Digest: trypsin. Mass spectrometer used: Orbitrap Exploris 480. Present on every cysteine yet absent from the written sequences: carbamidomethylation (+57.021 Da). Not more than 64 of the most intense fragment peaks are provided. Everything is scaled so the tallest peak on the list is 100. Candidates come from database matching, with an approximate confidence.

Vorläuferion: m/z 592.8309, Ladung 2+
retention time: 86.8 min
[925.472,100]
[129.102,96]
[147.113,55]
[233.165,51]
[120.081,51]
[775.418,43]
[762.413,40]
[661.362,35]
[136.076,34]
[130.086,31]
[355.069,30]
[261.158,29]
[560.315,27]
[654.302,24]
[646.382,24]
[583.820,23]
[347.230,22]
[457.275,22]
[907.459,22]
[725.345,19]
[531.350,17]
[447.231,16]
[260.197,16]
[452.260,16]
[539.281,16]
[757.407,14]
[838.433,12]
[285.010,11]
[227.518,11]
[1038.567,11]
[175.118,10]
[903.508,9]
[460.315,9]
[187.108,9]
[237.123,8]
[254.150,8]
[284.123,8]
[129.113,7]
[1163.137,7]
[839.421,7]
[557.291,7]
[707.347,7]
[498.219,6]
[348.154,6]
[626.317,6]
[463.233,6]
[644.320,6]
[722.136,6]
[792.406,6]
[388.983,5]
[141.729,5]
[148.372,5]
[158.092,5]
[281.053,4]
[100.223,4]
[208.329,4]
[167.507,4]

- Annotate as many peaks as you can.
  m/z 129.102: y1-H2O
m/z 130.086: y1-NH3
m/z 147.113: y1
m/z 254.150: a3
m/z 260.197: y2
m/z 347.230: y3
m/z 452.260: y8^2
m/z 460.315: y4
m/z 463.233: b9^2
m/z 531.350: y5
m/z 539.281: b5
m/z 583.820: p-H2O^2
m/z 646.382: y6
m/z 654.302: b6
m/z 707.347: b7-H2O
m/z 725.345: b7
m/z 757.407: y7-H2O
m/z 775.418: y7
m/z 838.433: b8
m/z 903.508: y8
m/z 907.459: b9-H2O
m/z 925.472: b9

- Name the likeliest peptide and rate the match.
  * [-17.0265]-QGIKEDALSLK 99%
Probable co-eluting peptide: FLYTTIGSQR [z=2] - y1 175.118, b2 261.158, y4 447.231, y5 560.315, b5 626.317, y6 661.362, y7 762.413